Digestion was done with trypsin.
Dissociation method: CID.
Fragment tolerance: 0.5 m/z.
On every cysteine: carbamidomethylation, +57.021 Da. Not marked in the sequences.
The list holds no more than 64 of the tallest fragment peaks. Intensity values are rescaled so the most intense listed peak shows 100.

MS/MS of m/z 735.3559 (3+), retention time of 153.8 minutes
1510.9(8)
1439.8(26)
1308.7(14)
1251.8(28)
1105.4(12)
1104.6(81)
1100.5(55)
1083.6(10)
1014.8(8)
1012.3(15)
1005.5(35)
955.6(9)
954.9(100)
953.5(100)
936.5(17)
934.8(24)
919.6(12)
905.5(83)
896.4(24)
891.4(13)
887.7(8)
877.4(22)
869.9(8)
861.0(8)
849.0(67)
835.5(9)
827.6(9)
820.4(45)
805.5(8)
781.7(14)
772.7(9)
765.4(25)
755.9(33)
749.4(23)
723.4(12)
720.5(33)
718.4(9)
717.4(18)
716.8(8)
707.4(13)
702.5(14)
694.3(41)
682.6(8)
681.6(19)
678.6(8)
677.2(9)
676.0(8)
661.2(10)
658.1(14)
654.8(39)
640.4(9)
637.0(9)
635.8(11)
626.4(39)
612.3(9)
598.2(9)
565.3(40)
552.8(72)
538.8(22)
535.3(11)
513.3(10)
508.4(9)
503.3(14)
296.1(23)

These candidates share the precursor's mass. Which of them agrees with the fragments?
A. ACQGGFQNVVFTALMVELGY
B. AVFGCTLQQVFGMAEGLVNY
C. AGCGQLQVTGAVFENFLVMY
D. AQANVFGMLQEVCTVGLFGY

The answer is B. Totals of matched b and y ions: 1 for A, 18 for B, 0 for C and 1 for D.

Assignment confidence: 99%
Fragment assignments:
- 296.1: y2
- 508.4: y4
- 565.3: y5
- 694.3: y6
- 765.4: y7
- 896.4: y8
- 953.5: y9
- 1100.5: y10
- 535.3: b5
- 749.4: b7
- 877.4: b8
- 1005.5: b9
- 503.3: b9++
- 1104.6: b10
- 552.8: b10++
- 1251.8: b11
- 626.4: b11++
- 1308.7: b12
- 654.8: b12++
- 1439.8: b13
- 720.5: b13++
- 1510.9: b14
- 755.9: b14++
- 820.4: b15++
- 849.0: b16++
- 905.5: b17++
- 954.9: b18++
- 1012.3: b19++
- 677.2: y6-NH3
- 936.5: y9-NH3
- 1105.4: b10 isotope